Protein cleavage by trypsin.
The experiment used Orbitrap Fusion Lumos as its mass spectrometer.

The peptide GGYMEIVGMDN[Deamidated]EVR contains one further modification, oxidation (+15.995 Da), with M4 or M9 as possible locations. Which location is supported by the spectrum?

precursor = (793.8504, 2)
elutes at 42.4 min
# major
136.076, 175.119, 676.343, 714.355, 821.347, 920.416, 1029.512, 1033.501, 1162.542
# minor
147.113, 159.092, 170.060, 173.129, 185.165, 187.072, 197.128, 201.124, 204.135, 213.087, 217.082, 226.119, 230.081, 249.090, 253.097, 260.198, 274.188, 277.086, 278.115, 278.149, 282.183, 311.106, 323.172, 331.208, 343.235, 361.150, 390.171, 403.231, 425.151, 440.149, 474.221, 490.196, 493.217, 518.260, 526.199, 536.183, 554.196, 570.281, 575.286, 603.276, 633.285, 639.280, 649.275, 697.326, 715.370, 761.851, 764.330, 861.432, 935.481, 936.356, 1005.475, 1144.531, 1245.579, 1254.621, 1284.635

Judged by y7 at 821.347, y8 at 920.416 and y9 at 1033.501, the fit is to M4 and not to M9. M4 carries the modification: GGYM[Oxidation]EIVGMDN[Deamidated]EVR.

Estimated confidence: firm
Fragment ions:
y8 920.42
y7 821.35
immonium Y 136.08
y9 1033.50
y10 1162.54
y1 175.12
b3 278.12
y4 518.26
y2 274.19
internal-M[Oxidation]E 277.09
y3 403.23
y6 764.33
internal-M[Oxidation]EI 390.17
b5-CH4SO 490.20
b6-CH4SO 603.28
b5 554.20
b4 425.15
y5 633.29
y10-H2O 1144.53
internal-YM[Oxidation] 311.11
a5 526.20
b5-H2O 536.18
internal-YM[Oxidation]E 440.15
y11-CH4SO 1245.58
b4-CH4SO 361.15
p-CH4SO^2 761.85
internal-M[Oxidation]E-CO 249.09